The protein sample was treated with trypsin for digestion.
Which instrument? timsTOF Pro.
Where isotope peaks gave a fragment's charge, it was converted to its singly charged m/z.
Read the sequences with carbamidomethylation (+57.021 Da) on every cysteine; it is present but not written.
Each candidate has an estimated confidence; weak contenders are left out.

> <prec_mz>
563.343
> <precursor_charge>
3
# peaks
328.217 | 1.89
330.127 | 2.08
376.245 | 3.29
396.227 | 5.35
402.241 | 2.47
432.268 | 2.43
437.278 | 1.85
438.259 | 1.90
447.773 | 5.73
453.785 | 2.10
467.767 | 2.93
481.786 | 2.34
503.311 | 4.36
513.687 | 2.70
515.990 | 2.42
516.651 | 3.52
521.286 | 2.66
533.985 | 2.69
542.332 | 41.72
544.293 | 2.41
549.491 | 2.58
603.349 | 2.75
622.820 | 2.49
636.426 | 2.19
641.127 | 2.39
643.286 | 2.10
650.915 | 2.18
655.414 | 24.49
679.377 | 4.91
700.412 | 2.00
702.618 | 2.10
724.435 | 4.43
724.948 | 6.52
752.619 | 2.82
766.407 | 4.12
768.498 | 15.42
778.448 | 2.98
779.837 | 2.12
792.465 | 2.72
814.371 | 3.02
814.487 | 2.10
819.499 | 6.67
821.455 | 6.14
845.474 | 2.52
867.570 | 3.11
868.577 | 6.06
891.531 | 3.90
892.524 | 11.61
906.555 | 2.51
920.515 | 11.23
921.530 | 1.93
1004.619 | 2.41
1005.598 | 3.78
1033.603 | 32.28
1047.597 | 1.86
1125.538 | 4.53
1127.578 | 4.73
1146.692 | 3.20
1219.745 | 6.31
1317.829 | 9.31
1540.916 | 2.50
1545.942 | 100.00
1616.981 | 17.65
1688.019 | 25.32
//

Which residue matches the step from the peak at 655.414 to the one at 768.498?
Here the gap is 113.084, a match for leucine or isoleucine (L/I) with its residue mass of 113.084.

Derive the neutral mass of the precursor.
The value is 1687.007 Da, the product of (m/z − 1.00728) and 3.

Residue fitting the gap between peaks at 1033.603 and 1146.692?
The match is leucine or isoleucine (L/I): gap 113.089, residue mass 113.084.

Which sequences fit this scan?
{"AAVEVHK[hydroxyisobutyryl]VLLPGLQK": 0.90}

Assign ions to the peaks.
y7-NH3++ 376.245 | internal-PGLQ 396.227 | y5 542.332 | y6 655.414 | y7 768.498 | b7 821.455 | y8 867.570 | a8 892.524 | b8 920.515 | b9 1033.603 | b10 1146.692 | y11 1317.829 | y13 1545.942 | y14 1616.981 | precursor 1688.019

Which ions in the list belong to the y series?
y5, y6, y7, y8, y11, y13 and y14.

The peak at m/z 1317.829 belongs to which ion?
The peak at m/z 1317.829 is assigned to y11, which represents the last 11 residues (VHKVLLPGLQK), charge 1+.

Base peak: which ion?
For m/z 1545.942, the assignment is y13: the last 13 residues (VEVHKVLLPGLQK), charge 1+.

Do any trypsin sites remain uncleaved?
No missed sites.